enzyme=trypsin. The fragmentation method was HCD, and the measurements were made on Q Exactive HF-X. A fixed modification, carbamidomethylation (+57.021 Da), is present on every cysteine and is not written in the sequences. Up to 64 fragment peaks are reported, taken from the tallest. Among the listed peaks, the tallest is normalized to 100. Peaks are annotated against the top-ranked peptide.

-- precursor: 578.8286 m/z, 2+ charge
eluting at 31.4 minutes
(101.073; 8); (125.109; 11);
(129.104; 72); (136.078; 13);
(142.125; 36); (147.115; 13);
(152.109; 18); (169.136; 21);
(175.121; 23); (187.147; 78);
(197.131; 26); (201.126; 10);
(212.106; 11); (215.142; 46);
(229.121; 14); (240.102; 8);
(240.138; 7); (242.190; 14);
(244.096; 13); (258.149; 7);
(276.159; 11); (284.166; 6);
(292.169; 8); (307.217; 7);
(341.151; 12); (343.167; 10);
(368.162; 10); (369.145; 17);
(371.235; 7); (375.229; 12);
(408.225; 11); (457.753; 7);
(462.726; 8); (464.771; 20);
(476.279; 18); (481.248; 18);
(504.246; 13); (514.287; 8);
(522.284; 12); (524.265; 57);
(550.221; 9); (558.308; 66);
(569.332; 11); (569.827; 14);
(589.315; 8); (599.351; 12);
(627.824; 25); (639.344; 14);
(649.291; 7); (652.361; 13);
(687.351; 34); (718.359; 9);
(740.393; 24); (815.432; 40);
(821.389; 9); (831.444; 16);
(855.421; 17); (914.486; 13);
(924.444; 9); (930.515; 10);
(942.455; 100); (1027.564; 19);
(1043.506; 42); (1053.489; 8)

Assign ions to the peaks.
ion	m/z
y1	175.12
a2	201.13
b2	229.12
y7^2+	408.23
y8^2+	464.77
y9^2+	522.28
y5	558.31
prec-H2O^2+	569.83
b5	599.35
y6	687.35

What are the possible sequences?
IDLKEPATNR - firm, 99%